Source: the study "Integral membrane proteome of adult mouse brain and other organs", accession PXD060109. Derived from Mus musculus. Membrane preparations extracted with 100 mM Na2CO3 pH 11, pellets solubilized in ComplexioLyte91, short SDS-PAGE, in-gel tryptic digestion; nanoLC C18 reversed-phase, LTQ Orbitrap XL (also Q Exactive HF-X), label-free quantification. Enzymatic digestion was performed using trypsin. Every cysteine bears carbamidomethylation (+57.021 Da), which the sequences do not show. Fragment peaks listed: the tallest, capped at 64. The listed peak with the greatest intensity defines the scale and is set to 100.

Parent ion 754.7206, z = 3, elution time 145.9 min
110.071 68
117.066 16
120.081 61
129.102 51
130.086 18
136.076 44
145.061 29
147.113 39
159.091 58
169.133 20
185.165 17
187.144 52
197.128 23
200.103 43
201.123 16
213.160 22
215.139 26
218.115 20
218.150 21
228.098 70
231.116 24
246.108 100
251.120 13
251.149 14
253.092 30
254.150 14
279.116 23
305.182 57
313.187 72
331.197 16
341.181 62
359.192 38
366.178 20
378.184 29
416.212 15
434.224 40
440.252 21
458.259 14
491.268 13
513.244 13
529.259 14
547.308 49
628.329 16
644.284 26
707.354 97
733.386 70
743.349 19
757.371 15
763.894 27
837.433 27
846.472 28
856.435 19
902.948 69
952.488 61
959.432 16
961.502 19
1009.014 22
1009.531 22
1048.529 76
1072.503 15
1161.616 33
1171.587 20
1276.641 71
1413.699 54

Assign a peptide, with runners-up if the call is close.
SGTLVMFIHDISDIWLESAK (confident, 99%)

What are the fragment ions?
- 110.071: immonium H
- 117.066: a2
- 120.081: immonium F
- 129.102: y1-H2O
- 130.086: y1-NH3
- 145.061: b2
- 147.113: y1
- 159.091: immonium W
- 185.165: int LV-CO
- 187.144: int TL-CO
- 197.128: int TL-H2O
- 201.123: y2-NH3
- 213.160: int LV
- 215.139: int TL
- 218.115: a3
- 218.150: y2
- 228.098: b3-H2O
- 231.116: int VM
- 246.108: b3
- 251.120: int MF-CO
- 251.149: int IH
- 253.092: int HD
- 279.116: int MF
- 305.182: y3
- 331.197: a4
- 341.181: b4-H2O
- 359.192: b4
- 366.178: int IHD
- 378.184: int VMF
- 416.212: y4-H2O
- 434.224: y4
- 440.252: b5-H2O
- 458.259: b5
- 491.268: int LVMF
- 513.244: int FIHD
- 529.259: int MFIH
- 547.308: y5
- 707.354: y12 2+
- 733.386: y6
- 763.894: y13 2+
- 837.433: y14 2+
- 846.472: y7
- 902.948: y15 2+
- 952.488: y16 2+
- 961.502: y8
- 1048.529: y9
- 1161.616: y10
- 1276.641: y11
- 1413.699: y12

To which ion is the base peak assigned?
m/z 246.108 is identified as b3, representing the first 3 residues (SGT), charge 1+.

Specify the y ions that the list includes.
y1, y2, y3, y4, y5, y6, y7, y8, y9, y10, y11, y12, y13, y14, y15 and y16.